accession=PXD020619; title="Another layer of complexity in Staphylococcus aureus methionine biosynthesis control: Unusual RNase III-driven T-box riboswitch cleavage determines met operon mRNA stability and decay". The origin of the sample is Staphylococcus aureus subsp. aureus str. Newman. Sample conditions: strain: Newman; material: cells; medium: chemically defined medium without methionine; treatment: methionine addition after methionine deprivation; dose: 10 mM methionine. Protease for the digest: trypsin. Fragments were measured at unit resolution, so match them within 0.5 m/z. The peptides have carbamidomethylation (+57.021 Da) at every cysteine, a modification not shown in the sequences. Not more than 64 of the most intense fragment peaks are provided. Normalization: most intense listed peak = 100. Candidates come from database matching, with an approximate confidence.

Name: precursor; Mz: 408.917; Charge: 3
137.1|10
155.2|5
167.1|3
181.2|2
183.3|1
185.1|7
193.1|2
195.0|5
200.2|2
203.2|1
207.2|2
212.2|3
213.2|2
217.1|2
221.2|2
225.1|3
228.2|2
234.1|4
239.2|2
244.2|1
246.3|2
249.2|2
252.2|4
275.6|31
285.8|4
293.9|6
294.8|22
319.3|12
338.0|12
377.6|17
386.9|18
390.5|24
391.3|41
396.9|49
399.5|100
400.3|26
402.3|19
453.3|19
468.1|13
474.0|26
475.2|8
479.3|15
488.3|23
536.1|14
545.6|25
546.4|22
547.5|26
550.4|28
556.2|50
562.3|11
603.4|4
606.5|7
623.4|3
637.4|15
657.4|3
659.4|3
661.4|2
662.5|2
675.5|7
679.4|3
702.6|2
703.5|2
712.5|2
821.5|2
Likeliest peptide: IK(+8.01)K(+8.01)SDSPALNK(+8.01), probability 99%
Modifications: a heavy SILAC label on K2, a heavy SILAC label on K3 and a heavy SILAC label on K11; Monoisotopic mass: 1223.7300 Da; Share of listed intensity explained: 37%; Backbone bonds with an ion: 6 of 10; Organism: Staphylococcus aureus; Neutral mass: 1223.729 Da; Order not fixed by the main ion series: K3-D5, A8-N10
Fragment ions:
137.1|10 = y1-H2O
155.2|5 = y1
167.1|3 = ?
181.2|2 = ?
183.3|1 = ?
185.1|7 = ?
193.1|2 = ?
195.0|5 = ?
200.2|2 = ?
203.2|1 = ?
207.2|2 = ?
212.2|3 = ?
213.2|2 = ?
217.1|2 = ?
221.2|2 = ?
225.1|3 = ?
228.2|2 = ?
234.1|4 = ?
239.2|2 = ?
244.2|1 = ?
246.3|2 = ?
249.2|2 = ?
252.2|4 = y2-NH3
275.6|31 = y5²⁺
285.8|4 = b5-H2O²⁺
293.9|6 = ?
294.8|22 = b5²⁺
319.3|12 = y6²⁺
338.0|12 = ?
377.6|17 = ?
386.9|18 = b7²⁺
390.5|24 = ?
391.3|41 = ?
396.9|49 = ?
399.5|100 = ?
400.3|26 = ?
402.3|19 = ?
453.3|19 = y4
468.1|13 = ?
474.0|26 = ?
475.2|8 = ?
479.3|15 = ?
488.3|23 = y9²⁺
536.1|14 = b10²⁺
545.6|25 = ?
546.4|22 = ?
547.5|26 = y10-H2O²⁺
550.4|28 = y5
556.2|50 = y10²⁺
562.3|11 = ?
603.4|4 = ?
606.5|7 = ?
623.4|3 = ?
637.4|15 = y6
657.4|3 = b6-H2O
659.4|3 = ?
661.4|2 = ?
662.5|2 = ?
675.5|7 = b6
679.4|3 = ?
702.6|2 = ?
703.5|2 = ?
712.5|2 = ?
821.5|2 = ?